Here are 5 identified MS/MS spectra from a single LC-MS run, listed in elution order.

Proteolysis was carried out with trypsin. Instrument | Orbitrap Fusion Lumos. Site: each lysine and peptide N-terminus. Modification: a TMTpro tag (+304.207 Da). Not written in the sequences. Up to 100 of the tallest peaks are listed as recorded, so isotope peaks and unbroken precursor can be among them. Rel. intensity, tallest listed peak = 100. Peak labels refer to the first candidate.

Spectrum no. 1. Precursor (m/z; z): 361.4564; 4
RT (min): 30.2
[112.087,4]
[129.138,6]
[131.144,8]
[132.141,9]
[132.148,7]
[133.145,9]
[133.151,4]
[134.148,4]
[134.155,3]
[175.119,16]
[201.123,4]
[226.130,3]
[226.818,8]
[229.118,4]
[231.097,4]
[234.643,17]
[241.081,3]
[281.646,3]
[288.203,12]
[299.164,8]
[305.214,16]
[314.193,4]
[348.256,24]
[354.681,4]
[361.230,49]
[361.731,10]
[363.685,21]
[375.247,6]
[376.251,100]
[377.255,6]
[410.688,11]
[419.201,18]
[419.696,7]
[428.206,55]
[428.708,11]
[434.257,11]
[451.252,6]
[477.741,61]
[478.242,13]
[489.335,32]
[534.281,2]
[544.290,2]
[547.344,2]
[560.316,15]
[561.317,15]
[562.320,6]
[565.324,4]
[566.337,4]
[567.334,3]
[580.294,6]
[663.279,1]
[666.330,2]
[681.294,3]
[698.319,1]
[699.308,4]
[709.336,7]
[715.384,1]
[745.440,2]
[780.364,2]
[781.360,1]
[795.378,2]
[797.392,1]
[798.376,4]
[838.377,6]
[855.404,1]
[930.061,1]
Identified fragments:
175.119 y1
234.643 y3(2+)
299.164 y4(2+)
363.685 y5(2+)
855.404 y6
428.206 y6(2+)
477.741 y7(2+)
534.281 y8(2+)
376.251 b1
489.335 b2
314.193 y2-NH3
451.252 y3-NH3
226.130 y3-NH3(2+)
580.294 y4-NH3
709.336 y5-NH3
354.681 y5-H2O(2+)
838.377 y6-NH3
419.201 y6-H2O(2+)
419.696 y6-NH3(2+)
348.256 a1
201.123 internal VE-CO
229.118 internal VE
112.087 immonium R-NH3
305.214 intact tag
129.138 reporter
131.144 reporter
132.141 reporter
132.148 reporter
133.145 reporter
133.151 reporter
134.148 reporter
134.155 reporter
377.255 b1 iso1
428.708 y6(2+) iso1
478.242 y7(2+) iso1
Ranked matches:
  AIVEEEHRR (99%)
Molecular formula: C55[13C]7H104N18[15N]2O19
Precursor error: +0.2 ppm
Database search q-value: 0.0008

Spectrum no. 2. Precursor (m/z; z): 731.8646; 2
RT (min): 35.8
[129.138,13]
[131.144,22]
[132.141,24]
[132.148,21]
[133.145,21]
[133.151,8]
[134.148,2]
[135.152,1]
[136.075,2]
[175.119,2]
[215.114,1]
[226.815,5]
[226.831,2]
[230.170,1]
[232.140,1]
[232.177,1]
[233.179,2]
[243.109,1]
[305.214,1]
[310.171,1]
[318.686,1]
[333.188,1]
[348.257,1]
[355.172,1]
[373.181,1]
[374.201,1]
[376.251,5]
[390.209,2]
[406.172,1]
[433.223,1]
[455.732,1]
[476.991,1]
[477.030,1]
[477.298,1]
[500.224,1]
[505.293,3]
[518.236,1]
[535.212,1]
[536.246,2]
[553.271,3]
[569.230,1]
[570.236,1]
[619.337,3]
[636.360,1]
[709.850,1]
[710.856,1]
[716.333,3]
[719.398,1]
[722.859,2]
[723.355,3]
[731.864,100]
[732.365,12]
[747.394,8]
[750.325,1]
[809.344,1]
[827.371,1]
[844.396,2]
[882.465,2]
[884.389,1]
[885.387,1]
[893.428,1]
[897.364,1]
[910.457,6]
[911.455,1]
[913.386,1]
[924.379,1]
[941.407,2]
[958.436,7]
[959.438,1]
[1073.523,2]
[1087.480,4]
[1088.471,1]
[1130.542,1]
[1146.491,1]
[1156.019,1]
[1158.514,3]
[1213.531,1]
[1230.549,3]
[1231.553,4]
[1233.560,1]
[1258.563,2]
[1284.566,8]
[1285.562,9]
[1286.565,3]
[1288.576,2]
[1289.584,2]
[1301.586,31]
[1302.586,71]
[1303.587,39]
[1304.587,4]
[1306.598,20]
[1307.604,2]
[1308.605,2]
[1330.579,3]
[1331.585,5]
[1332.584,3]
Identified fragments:
175.119 y1
232.140 y2
333.188 y3
390.209 y4
553.271 y5
716.333 y6
844.396 y7
958.436 y8
1087.480 y9
376.251 b1
505.293 b2
619.337 b3
747.394 b4
910.457 b5
1073.523 b6
1130.542 b7
215.114 y2-NH3
373.181 y4-NH3
536.246 y5-NH3
827.371 y7-NH3
941.407 y8-NH3
893.428 b5-NH3
348.257 a1
477.298 a2
719.398 a4
882.465 a5
722.859 precursor-H2O(2+)
723.355 precursor-NH3(2+)
731.864 precursor(2+)
406.172 internal NQY
535.212 internal ENQY
136.075 immonium Y
305.214 intact tag
129.138 reporter
131.144 reporter
132.141 reporter
132.148 reporter
133.145 reporter
133.151 reporter
134.148 reporter
135.152 reporter
732.365 precursor(2+) iso1
911.455 b5 iso1
959.438 y8 iso1
Ranked matches:
  AENQYYGTGR (99%)
Molecular formula: C57[13C]7H96N16[15N]2O21
Precursor error: -1.8 ppm
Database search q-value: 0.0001

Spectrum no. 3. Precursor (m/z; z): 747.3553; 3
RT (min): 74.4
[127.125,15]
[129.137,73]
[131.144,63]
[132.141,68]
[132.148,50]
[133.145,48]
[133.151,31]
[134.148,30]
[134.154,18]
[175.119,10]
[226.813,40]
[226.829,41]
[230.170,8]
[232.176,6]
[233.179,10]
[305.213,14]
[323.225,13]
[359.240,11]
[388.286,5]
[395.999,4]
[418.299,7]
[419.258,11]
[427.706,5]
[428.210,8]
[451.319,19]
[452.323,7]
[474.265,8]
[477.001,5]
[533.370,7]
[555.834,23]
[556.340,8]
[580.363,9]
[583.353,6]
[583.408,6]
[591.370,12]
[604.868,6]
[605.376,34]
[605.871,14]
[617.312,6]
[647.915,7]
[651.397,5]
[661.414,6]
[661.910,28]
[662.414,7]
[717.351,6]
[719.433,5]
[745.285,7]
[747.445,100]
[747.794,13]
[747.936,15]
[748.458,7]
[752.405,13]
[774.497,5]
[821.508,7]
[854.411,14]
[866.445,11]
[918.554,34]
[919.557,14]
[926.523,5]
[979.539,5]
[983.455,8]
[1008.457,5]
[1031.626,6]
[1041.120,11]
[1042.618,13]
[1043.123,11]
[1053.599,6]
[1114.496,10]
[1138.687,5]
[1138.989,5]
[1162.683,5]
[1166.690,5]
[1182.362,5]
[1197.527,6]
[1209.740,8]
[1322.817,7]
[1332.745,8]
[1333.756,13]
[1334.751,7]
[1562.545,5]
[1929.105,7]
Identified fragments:
175.119 y1
359.240 y3
474.265 y4
717.351 y6
854.411 y7
427.706 y7(2+)
983.455 y8
1114.496 y9
419.258 b1
752.405 b3
866.445 b4
979.539 b5
1197.527 y10-CH4SO
305.213 intact tag
127.125 reporter
129.137 reporter
131.144 reporter
132.141 reporter
132.148 reporter
133.145 reporter
133.151 reporter
134.148 reporter
134.154 reporter
Ranked matches:
  NWFNLM[+15.9949]MEHQDDLAR (95%)
Molecular formula: C91[13C]7H147N25[15N]2O29S2
Precursor error: -1.5 ppm
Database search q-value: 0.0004

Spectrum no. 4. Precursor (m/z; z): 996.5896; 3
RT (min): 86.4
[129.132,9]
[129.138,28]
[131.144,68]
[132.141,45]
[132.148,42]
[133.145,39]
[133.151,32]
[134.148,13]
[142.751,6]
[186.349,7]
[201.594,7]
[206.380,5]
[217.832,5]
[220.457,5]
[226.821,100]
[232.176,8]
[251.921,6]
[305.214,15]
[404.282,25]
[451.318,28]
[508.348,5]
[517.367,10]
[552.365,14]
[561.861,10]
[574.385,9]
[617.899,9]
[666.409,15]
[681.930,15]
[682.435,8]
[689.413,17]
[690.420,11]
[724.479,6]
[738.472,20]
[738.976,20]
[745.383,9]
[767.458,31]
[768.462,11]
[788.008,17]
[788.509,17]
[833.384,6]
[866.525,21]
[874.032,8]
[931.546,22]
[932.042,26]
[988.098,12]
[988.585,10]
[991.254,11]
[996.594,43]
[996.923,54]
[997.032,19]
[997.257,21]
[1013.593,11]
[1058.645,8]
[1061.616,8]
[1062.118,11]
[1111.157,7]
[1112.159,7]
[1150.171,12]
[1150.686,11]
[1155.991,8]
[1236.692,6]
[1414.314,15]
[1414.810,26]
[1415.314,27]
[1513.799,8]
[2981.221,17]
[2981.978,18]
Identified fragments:
451.318 y1
552.365 y2
666.409 y3
767.458 y4
866.525 y5
1013.593 y6
1150.171 y15(2+)
404.282 b1
517.367 b2
574.385 b3
689.413 b4
617.899 b6(2+)
681.930 b7(2+)
738.472 b8(2+)
788.008 b9(2+)
874.032 b11(2+)
931.546 b12(2+)
988.098 b13(2+)
1061.616 b14(2+)
1111.157 b15(2+)
996.594 precursor(3+)
305.214 intact tag
129.132 reporter
129.138 reporter
131.144 reporter
132.141 reporter
132.148 reporter
133.145 reporter
133.151 reporter
134.148 reporter
682.435 b7(2+) iso1
690.420 b4 iso1
738.976 b8(2+) iso1
768.462 y4 iso1
788.509 b9(2+) iso1
932.042 b12(2+) iso1
996.923 precursor(3+) iso1
997.257 precursor(3+) iso2
1062.118 b14(2+) iso1
Ranked matches:
  VLGDKIQLVGDDLFVTNTK (99%)
Molecular formula: C117[13C]21H230N26[15N]6O39
Precursor error: -1.8 ppm
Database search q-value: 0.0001

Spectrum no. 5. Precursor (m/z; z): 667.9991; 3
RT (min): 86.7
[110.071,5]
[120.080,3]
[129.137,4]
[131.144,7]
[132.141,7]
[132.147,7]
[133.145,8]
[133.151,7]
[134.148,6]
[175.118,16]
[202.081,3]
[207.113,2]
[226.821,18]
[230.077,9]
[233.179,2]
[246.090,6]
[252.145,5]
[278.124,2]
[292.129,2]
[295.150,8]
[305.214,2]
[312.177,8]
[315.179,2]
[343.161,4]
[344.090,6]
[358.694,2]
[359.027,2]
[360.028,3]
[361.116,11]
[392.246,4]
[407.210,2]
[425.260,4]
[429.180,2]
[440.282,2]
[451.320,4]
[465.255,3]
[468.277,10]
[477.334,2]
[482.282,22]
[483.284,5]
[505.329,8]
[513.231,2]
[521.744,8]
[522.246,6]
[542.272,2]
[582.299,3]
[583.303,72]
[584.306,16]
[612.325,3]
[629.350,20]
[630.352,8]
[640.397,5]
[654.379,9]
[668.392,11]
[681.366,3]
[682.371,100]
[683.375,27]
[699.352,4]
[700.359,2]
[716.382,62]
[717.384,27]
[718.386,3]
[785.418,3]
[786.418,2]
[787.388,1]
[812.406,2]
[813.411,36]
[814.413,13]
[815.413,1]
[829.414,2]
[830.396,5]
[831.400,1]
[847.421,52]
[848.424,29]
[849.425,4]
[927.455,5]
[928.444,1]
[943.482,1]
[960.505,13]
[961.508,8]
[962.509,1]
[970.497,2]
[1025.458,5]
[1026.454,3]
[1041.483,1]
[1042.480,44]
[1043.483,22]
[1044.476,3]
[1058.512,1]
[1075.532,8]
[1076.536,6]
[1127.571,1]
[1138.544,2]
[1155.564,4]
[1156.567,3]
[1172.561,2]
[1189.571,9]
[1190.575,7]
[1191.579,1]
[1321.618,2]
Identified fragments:
175.118 y1
312.177 y2
425.260 y3
482.282 y4
629.350 y5
315.179 y5(2+)
716.382 y6
358.694 y6(2+)
847.421 y7
960.505 y8
1075.532 y9
1189.571 y10
468.277 b1
583.303 b2
682.371 b3
813.411 b4
927.455 b5
1042.480 b6
1155.564 b7
295.150 y2-NH3
465.255 y4-NH3
612.325 y5-NH3
699.352 y6-NH3
829.414 y7-H2O
830.396 y7-NH3
943.482 y8-NH3
1058.512 y9-NH3
1025.458 b6-NH3
1138.544 b7-NH3
440.282 a1
654.379 a3
785.418 a4
1127.571 a7
202.081 internal ND-CO
230.077 internal ND
246.090 internal MN
292.129 internal SFG
343.161 internal NDL
361.116 internal MND
110.071 immonium H
120.080 immonium F
305.214 intact tag
129.137 reporter
131.144 reporter
132.141 reporter
132.147 reporter
133.145 reporter
133.151 reporter
134.148 reporter
483.284 y4 iso1
584.306 b2 iso1
630.352 y5 iso1
683.375 b3 iso1
700.359 y6-NH3 iso1
717.384 y6 iso1
718.386 y6 iso2
786.418 a4 iso1
814.413 b4 iso1
815.413 b4 iso2
831.400 y7-NH3 iso1
848.424 y7 iso1
849.425 y7 iso2
961.508 y8 iso1
962.509 y8 iso2
1026.454 b6-NH3 iso1
1043.483 b6 iso1
1076.536 y9 iso1
1156.567 b7 iso1
1190.575 y10 iso1
1191.579 y10 iso2
Ranked matches:
  YDVMNDLMSFGIHR (99%)
Molecular formula: C82[13C]7H137N21[15N]2O25S2
Precursor error: -0.9 ppm
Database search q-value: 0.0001